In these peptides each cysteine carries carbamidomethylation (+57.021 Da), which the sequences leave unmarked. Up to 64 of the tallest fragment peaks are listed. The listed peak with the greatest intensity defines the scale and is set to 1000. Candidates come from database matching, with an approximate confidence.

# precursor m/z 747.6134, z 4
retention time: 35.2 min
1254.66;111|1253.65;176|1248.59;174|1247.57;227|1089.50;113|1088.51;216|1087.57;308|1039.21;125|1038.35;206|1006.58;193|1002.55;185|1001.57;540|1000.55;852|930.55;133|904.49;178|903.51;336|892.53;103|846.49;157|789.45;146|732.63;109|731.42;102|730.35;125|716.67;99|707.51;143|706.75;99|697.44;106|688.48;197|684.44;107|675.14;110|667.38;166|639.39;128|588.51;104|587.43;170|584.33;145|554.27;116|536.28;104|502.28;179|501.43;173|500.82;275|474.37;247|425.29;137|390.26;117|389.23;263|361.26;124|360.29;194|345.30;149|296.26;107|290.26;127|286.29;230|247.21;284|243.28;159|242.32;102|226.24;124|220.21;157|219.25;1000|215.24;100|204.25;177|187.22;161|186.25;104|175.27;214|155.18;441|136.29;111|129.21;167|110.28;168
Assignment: M(ox)VLETGEHPGALKDM(ox)VCSPGGTTIEAVR
Reliability: 99%
Molecular formula: C124H207N35O44S3
Precursor error: +1.6 ppm
Bond coverage: 14 of 27
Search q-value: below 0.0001
Source protein: Pyrroline-5-carboxylate reductase (proC, P0A9L8)
Protein positions: 214-241
Observed mass: 2986.424 Da
Stretches of unproven order: M1-V2, E4-H8, P9-V16, A26-V27
Identified fragments: 175.27 = y1 +R, 345.30 = y3 +AV, 474.37 = y4 +E, 587.43 = y5 +I, 688.48 = y6 +T, 789.45 = y7 +T, 846.49 = y8 +G, 903.51 = y9 +G, 1000.55 = y10 +P, 500.82 = y10^2, 1087.57 = y11 +S, 1247.57 = y12 +C, 1038.35 = y20^2, 247.21 = b2 +M(ox)V, 360.29 = b3 +L, 219.25 = a2, 110.28 = Imm-H, 904.49 = y9+i, 1001.57 = y10+i, 1088.51 = y11+i, 1248.59 = y12+i

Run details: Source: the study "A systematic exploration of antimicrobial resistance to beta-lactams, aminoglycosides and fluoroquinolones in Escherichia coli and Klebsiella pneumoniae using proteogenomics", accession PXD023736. The sample was prepared from Escherichia coli. The sample: material: cell pellet; medium: Mueller-Hinton II broth; time: overnight culture. Digest: trypsin. Acquisition details: instrument Orbitrap Fusion Lumos, fragmentation HCD. The fragment scans are low resolution (about ±0.5 m/z).